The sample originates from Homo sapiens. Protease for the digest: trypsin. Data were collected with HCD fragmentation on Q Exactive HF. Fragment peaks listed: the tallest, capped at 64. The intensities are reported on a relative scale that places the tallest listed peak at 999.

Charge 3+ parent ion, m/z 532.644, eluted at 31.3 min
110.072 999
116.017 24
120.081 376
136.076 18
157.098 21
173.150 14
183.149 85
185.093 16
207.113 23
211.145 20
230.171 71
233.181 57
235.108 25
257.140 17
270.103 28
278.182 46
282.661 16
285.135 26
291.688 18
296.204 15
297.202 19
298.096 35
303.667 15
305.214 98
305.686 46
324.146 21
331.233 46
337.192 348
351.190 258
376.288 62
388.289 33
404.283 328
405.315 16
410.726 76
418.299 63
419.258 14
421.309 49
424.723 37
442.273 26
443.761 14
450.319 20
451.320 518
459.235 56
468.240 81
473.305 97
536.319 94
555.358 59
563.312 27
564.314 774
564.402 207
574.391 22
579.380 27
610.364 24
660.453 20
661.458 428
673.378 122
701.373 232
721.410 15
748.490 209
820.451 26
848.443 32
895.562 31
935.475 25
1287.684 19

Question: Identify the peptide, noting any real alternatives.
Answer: (tmtpro)-VC(cam)HFSPLK(tmtpro)
P(correct): 99%

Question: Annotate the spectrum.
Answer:
110.072: imm. H
564.314: b2
451.320: y1
661.458: y3
120.081: imm. F
404.283: b1
351.190: b3 2+
701.373: b3
748.490: y4
564.402: y2
673.378: a3
305.214: intact tag
536.319: a2
183.149: internal PL-CO
468.240: b5 2+
376.288: a1
459.235: b5-H2O 2+
331.233: y3 2+
424.723: b4 2+
298.096: internal C(cam)H
848.443: b4
895.562: y5
270.103: internal C(cam)H-CO
820.451: a4
285.135: internal HF
235.108: internal FS
935.475: b5
207.113: internal FS-CO
157.098: internal SP-CO
211.145: internal PL
257.140: internal HF-CO
185.093: internal SP

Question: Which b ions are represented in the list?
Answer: b1, b2, b3, b4 and b5.

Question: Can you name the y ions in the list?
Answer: y1, y2, y3, y4 and y5.